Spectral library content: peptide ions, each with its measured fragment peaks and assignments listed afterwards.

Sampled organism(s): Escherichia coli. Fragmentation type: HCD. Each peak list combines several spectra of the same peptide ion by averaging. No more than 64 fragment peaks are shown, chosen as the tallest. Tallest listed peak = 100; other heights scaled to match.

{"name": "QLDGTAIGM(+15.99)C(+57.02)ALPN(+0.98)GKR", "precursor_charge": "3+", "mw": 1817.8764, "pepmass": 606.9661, "mass_to_charge": [120.081, 129.103, 130.086, 133.043, 133.061, 136.076, 141.066, 143.118, 147.113, 155.081, 157.134, 158.093, 159.077, 159.092, 169.097, 175.119, 183.113, 187.109, 187.144, 197.129, 205.064, 210.087, 212.103, 214.155, 215.103, 222.090, 225.124, 226.118, 230.078, 231.062, 233.165, 235.119, 242.151, 248.089, 251.151, 256.093, 261.160, 274.085, 286.661, 302.667, 315.206, 327.131, 329.145, 340.151, 342.059, 347.156, 360.234, 471.749, 475.262, 480.211, 491.234, 551.245, 554.308, 568.272, 572.317, 681.353, 685.403, 714.396, 738.369, 739.334, 756.430, 916.469, 1056.530, 1120.520], "rel": [26.3, 15.5, 5.4, 6.9, 22.8, 9.2, 7.0, 5.9, 9.3, 3.8, 4.6, 3.8, 3.3, 3.2, 2.5, 23.4, 2.7, 4.3, 4.2, 14.7, 2.9, 3.3, 3.5, 9.2, 14.8, 2.9, 3.3, 2.7, 3.7, 4.8, 63.8, 3.8, 4.4, 17.6, 2.7, 2.6, 100.0, 3.6, 6.6, 4.3, 3.5, 3.4, 5.3, 3.6, 3.7, 11.3, 29.9, 2.6, 19.1, 3.2, 3.6, 4.1, 4.5, 5.5, 47.8, 4.5, 4.1, 2.6, 3.4, 3.9, 6.1, 6.6, 4.1, 3.1], "assignment": ["", "", "", "immonium C(cam)", "", "", "", "", "", "", "", "y1-NH3", "", "", "", "y1", "", "", "", "", "", "", "", "a2", "", "", "b2-NH3", "", "", "", "", "", "b2", "", "", "", "", "", "y5++", "", "", "", "", "b3-NH3", "", "", "y3", "", "y4", "", "", "", "", "b6-H2O", "y5", "b7-H2O", "y6", "", "b8-H2O", "", "y7", "y8", "y10-CH4SO", "y10"]}
Match confidence: 99%

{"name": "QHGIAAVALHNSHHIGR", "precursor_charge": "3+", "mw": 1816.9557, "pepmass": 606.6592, "mass_to_charge": [129.103, 130.087, 136.076, 143.082, 143.118, 147.113, 175.120, 176.082, 197.129, 214.118, 218.150, 220.119, 221.103, 232.140, 248.114, 249.098, 252.109, 256.166, 266.124, 285.156, 285.192, 306.120, 327.202, 345.225, 391.209, 419.203, 429.247, 430.230, 479.242, 482.285, 490.242, 535.783, 544.273, 560.293, 561.282, 563.975, 564.308, 571.303, 594.649, 594.985, 600.657, 615.312, 619.344, 620.835, 656.357, 659.362, 660.350, 691.875, 706.373, 730.398, 731.392, 743.369, 748.416, 776.926, 803.395, 814.411, 820.419, 843.482, 885.449, 886.441, 956.485, 957.479, 1070.556, 1141.598], "rel": [23.8, 11.2, 15.2, 16.8, 17.8, 16.6, 37.6, 12.8, 10.3, 11.1, 16.0, 51.3, 60.1, 34.7, 52.0, 100.0, 11.7, 29.8, 13.6, 17.3, 10.6, 61.4, 14.9, 21.9, 48.3, 26.3, 19.6, 31.0, 48.1, 41.4, 21.9, 19.5, 11.0, 10.9, 19.9, 11.5, 12.9, 28.0, 9.9, 26.8, 35.3, 14.8, 27.3, 17.3, 21.7, 11.9, 13.1, 40.5, 43.4, 17.7, 15.8, 12.1, 14.4, 53.2, 11.2, 22.5, 71.9, 12.1, 22.8, 9.9, 17.6, 71.2, 24.4, 26.8], "assignment": ["", "", "", "internal-AA", "", "", "y1", "", "", "", "", "", "", "y2", "b2-H2O", "b2-NH3", "internal-HN", "internal-IAA", "b2", "", "", "b3-NH3", "", "y3", "", "b4-NH3", "", "", "y8++", "y4", "b5-NH3", "y9++", "", "b6-H2O", "b6-NH3", "y16+++", "y16+++ M+1", "y10++", "", "", "parent-H2O+++", "", "y5", "y11++", "y12++", "b7-H2O", "b7-NH3", "y13++", "y6", "b8-H2O", "b8-NH3", "", "b8", "y15++", "y7-NH3", "", "y7", "b9-H2O", "", "", "", "y8", "y9", "y10"]}
Match confidence: 99%

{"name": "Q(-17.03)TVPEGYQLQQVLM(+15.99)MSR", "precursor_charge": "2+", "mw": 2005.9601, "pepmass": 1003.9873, "mass_to_charge": [141.102, 147.113, 159.092, 169.097, 169.134, 171.113, 175.119, 183.150, 186.124, 187.072, 197.129, 199.108, 201.124, 210.026, 214.119, 215.140, 227.103, 228.135, 243.135, 244.093, 262.151, 272.171, 284.124, 294.181, 296.198, 300.155, 326.173, 357.177, 361.188, 393.192, 419.194, 439.258, 447.188, 476.231, 540.227, 575.244, 589.318, 653.308, 671.305, 688.335, 752.378, 807.436, 816.433, 848.423, 848.914, 880.441, 892.451, 944.497, 1008.504, 1009.511, 1057.586, 1121.581, 1123.557, 1147.573, 1185.646, 1235.613, 1248.643, 1249.638, 1332.687, 1405.724, 1469.727, 1470.722, 1547.848, 1613.856], "rel": [26.8, 27.4, 20.4, 28.3, 39.7, 20.2, 68.7, 32.0, 83.0, 22.9, 63.0, 45.4, 28.7, 24.1, 28.6, 20.4, 76.7, 31.6, 24.4, 33.5, 27.6, 20.7, 100.0, 24.2, 20.0, 44.3, 68.6, 24.9, 19.9, 35.3, 52.0, 33.5, 31.1, 25.0, 31.3, 49.2, 40.5, 47.1, 19.3, 20.8, 31.2, 65.8, 41.0, 23.5, 25.5, 39.3, 41.4, 48.9, 50.5, 62.1, 41.9, 39.2, 26.0, 19.9, 37.9, 20.2, 19.6, 33.9, 22.6, 31.3, 20.8, 23.5, 51.3, 41.0], "assignment": ["", "", "", "", "", "", "y1", "", "", "", "", "", "", "", "", "", "", "", "", "", "y2", "", "", "", "", "", "", "", "", "y3", "", "", "", "y4-CH4SO", "y4", "", "y5-CH4SO", "y5", "", "", "y6", "", "y7-CH4SO", "y14++", "y14++ M+1", "y7", "", "y8-CH4SO", "y8", "y8 M+1", "y9-CH4SO", "y9", "", "", "y10-CH4SO", "", "", "y10", "", "y12-CH4SO", "y12", "y12 M+1", "", ""]}
Match confidence: 90%
Other contenders: Q(-17.03)TVPEGYQLQQVLMM(+15.99)SR - 10%

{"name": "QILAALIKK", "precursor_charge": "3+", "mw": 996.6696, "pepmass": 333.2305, "mass_to_charge": [70.066, 72.082, 83.294, 83.301, 84.046, 84.082, 86.098, 98.985, 101.072, 110.072, 112.088, 113.072, 115.088, 116.072, 120.082, 129.067, 129.103, 130.087, 131.083, 133.098, 141.067, 143.083, 147.114, 157.111, 157.135, 158.094, 159.078, 175.120, 196.146, 197.130, 199.182, 214.157, 215.116, 224.141, 241.131, 242.188, 251.194, 254.127, 257.199, 259.142, 271.153, 272.135, 275.210, 286.711, 289.164, 291.169, 297.170, 298.153, 299.136, 315.180, 316.164, 322.232, 327.230, 337.226, 378.775, 388.295, 408.263, 409.256, 452.228, 479.301, 501.380, 567.258, 572.416, 643.453], "rel": [19.5, 2.5, 7.5, 3.7, 3.3, 5.4, 45.0, 1.7, 1.5, 3.4, 5.4, 2.7, 6.2, 7.8, 2.5, 3.4, 13.7, 1.7, 3.8, 1.5, 1.5, 1.6, 4.1, 1.4, 5.5, 28.0, 12.8, 100.0, 3.0, 12.0, 1.6, 2.1, 3.0, 2.1, 1.4, 3.1, 1.9, 56.0, 1.4, 4.4, 10.7, 1.4, 6.1, 1.9, 12.0, 2.8, 3.3, 17.0, 2.3, 18.9, 27.2, 3.1, 2.4, 2.8, 2.0, 5.4, 5.6, 1.4, 5.1, 4.8, 4.0, 5.7, 5.2, 4.2], "assignment": ["", "", "", "", "immonium Q-NH3", "immonium K-NH3", "immonium L/I", "", "a1", "", "", "", "", "", "", "", "y1-H2O", "y1-NH3", "", "", "", "", "y1", "", "", "", "", "", "", "", "", "a2", "", "b2-H2O", "", "", "y4++", "", "y2-H2O", "", "", "", "y2", "y5++", "", "", "", "", "", "", "", "y6++", "parent-H2O+++", "b3-H2O", "y7++", "y3", "b4-H2O", "", "", "b5-H2O", "y4", "", "y5", "y6"]}
Match confidence: 99%